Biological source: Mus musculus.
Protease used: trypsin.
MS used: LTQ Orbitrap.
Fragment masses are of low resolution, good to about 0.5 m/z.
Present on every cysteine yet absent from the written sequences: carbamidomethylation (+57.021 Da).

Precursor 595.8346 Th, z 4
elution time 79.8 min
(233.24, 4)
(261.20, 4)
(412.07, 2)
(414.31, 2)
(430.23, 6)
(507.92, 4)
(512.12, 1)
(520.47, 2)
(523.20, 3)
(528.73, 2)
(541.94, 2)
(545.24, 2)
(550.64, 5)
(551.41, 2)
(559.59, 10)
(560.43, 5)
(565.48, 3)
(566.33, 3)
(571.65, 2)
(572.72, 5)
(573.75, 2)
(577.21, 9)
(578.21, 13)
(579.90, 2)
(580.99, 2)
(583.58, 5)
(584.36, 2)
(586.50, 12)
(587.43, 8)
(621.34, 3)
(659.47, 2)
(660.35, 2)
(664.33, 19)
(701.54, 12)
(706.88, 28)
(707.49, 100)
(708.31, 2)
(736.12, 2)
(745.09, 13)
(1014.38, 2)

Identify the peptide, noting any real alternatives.
FLEEEVR[Label:13C(6)]PLLK[Label:13C(6)]PYGNEMAVK[Label:13C(6)] [very strong, 99%]

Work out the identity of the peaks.
233.24: a_2, 261.20: b_2, 507.92: y_9^2+, 664.33: y_17^3+, 701.54: y_18-H2O^3+, 707.49: y_18^3+, 745.09: y_19^3+

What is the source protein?
Adenylosuccinate lyase (Adsl, P54822), residues 460 to 479.

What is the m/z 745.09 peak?
What appears at m/z 745.09 is y_19^3+, namely the last 19 residues (LEEEVRPLLKPYGNEMAVK), charge 3+.

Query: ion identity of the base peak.
mz=707.49; ion=y_18^3+; description=the last 18 residues (EEEVRPLLKPYGNEMAVK), charge 3+

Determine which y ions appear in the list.
y9, y17, y18 and y19.